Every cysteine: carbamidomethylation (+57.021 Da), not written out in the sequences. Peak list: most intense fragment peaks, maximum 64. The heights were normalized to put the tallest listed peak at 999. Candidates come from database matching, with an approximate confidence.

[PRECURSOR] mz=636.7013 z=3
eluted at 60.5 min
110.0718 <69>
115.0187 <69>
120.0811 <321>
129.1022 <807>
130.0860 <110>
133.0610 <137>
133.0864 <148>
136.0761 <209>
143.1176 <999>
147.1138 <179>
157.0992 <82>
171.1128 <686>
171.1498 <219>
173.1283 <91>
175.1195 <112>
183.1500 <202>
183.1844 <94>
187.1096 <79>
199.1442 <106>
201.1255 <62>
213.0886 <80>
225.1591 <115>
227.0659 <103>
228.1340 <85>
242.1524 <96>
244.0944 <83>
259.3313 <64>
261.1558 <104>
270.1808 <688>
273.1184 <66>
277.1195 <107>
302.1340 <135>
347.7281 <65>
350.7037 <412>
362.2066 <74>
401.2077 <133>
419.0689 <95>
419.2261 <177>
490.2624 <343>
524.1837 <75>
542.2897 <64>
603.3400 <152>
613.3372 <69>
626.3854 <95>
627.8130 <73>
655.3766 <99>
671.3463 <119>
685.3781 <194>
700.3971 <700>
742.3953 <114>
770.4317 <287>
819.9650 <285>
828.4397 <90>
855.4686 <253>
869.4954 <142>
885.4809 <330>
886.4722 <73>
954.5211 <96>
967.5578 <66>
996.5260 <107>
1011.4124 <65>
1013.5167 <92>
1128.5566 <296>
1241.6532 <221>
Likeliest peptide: GIVVGIKLDQGGAPLAGTNK 99%
Monoisotopic mass: 1907.0840 Da | Cleavages seen: 14 of 19 | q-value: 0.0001 | Protein: Fructose-bisphosphate aldolase B (ALDOB, P05062) | Observed mass: 1907.082 Da
Interpreted peaks:
ion	m/z
y(1)-H2O	129.1022
y(1)-NH3	130.0860
a(2)	143.1176
y(1)	147.1138
int VG	157.0992
b(2)	171.1128
int VV-CO	171.1498
int VV	199.1442
int LAG	242.1524
int DQ	244.0944
y(2)	261.1558
b(3)	270.1808
int GTN	273.1184
y(7)++	350.7037
y(3)	362.2066
y(4)	419.2261
y(5)	490.2624
y(6)	603.3400
y(14)++	685.3781
y(7)	700.3971
y(16)++	770.4317
y(17)++	819.9650
y(18)++	869.4954
y(10)	885.4809
y(11)-NH3	996.5260
y(12)	1128.5566
y(13)	1241.6532

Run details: Sample organism: Homo sapiens. Sample conditions: material: laser-microdissected kidney biopsy tissue (FFPE); clinical group: idiopathic nephrotic syndrome. The sample was digested using trypsin. Spectra from Orbitrap Exploris 480, fragmentation method HCD.